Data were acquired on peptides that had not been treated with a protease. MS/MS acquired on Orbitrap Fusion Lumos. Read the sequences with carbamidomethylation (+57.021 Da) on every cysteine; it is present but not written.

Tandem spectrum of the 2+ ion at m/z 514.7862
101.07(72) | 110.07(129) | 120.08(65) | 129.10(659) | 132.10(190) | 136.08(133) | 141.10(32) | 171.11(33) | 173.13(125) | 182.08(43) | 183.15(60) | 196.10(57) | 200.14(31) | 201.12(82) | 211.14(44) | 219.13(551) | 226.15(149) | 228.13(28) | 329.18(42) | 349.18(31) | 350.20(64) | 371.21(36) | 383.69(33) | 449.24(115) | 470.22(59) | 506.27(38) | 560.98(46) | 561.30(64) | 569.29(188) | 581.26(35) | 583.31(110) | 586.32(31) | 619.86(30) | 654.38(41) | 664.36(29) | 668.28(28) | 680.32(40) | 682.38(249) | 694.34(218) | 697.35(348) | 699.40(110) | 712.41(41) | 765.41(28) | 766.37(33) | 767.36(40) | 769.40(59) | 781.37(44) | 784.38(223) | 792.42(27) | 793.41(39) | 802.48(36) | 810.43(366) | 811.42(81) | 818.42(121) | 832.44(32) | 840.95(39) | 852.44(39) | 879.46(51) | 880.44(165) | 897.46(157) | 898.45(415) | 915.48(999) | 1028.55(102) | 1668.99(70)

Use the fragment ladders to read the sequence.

The precursor, m/z 514.7862 with charge state 2+, has neutral mass 1027.558 Da.

Series: y; read from: C-terminus; start: water plus a proton (19.018):
y1 132.10: +113.08 = L/I
y2 219.13: +87.03 = S
y? 818.42: +599.29 = residues left unassigned
y? 915.48: +97.06 = P
The gap from the last y ion to the whole peptide (MH+) is 113.09, which corresponds to L/I

The b series is read from the N-terminus and starts from a proton (1.007):
b2 211.14: +210.13 = possibly L/I + P
b? 583.31: +372.17 = tentatively W + W
b? 682.38: +99.07 = V
b? 810.43: +128.05 = Q
b? 897.46: +87.03 = S
From the last b ion to the whole peptide (MH+ - H2O): 113.09 = L/I

Partial sequence: LP[372.17 Da]VQSL. I and L are not distinguished.

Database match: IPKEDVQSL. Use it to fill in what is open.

372.17: KED, 372.164 by calculation
Peptide mass: 1027.555 Da (calculated).

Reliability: 0.99
Annotation:
101.07: immonium Q
132.10: y1+
183.15: a2+
200.14: internal VQ-CO
201.12: y2-H2O+
211.14: b2+
219.13: y2+
226.15: internal PK
228.13: internal VQ
329.18: y3-H2O+
449.24: b8++
470.22: internal PKED
506.27: precursor-NH3++
569.29: internal PKEDV
583.31: b5+
654.38: a6+
664.36: b6-H2O+
682.38: b6+
697.35: internal PKEDVQ
792.42: b7-H2O+
793.41: b7-NH3+
810.43: b7+
818.42: y7+
879.46: b8-H2O+
880.44: b8-NH3+
897.46: b8+
898.45: y8-NH3+
915.48: y8+